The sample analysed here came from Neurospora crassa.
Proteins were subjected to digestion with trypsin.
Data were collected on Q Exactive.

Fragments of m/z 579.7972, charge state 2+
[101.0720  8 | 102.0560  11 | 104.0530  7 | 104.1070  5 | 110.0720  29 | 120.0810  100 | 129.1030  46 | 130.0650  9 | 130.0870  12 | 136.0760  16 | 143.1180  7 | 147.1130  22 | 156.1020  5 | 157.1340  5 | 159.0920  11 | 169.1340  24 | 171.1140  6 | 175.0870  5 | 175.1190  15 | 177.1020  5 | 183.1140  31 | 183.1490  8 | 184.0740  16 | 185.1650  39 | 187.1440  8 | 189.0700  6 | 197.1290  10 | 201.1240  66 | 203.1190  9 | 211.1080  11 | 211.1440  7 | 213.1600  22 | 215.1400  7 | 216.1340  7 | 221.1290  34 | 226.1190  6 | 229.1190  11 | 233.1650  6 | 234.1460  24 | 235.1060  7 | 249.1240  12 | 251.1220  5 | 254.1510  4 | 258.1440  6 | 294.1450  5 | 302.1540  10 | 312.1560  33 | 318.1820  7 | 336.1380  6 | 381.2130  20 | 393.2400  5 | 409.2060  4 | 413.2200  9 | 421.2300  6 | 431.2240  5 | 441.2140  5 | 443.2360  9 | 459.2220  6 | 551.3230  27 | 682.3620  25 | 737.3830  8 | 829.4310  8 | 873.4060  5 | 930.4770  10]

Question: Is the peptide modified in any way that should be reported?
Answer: No, none to report.

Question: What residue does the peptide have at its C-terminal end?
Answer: Lysine, i.e. K.

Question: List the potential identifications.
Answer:
  EVTFMGLFSK, confident

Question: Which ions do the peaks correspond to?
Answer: 102.06 a1, 104.05 imm. M, 120.08 imm. F, 129.10 y1-H2O, 130.09 y1-NH3, 143.12 int GL-CO, 147.11 y1, 171.11 int GL, 189.07 int MG, 201.12 a2, 211.11 b2-H2O, 216.13 y2-H2O, 221.13 int TF-CO, 229.12 b2, 234.15 y2, 249.12 int TF, 302.15 int MGL, 312.16 b3-H2O, 318.18 int GLF, 336.14 int FMG, 381.21 y3, 459.22 b4-H2O, 551.32 y5, 682.36 y6, 829.43 y7, 930.48 y8

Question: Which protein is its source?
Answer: Proteasome activator subunit 4 (NCU05620, V5IN29), residues 455 to 464.

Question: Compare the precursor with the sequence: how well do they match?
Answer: The computed m/z is 579.7968; the error is therefore +0.7 ppm.

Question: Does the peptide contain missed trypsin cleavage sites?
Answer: Missed cleavages: none.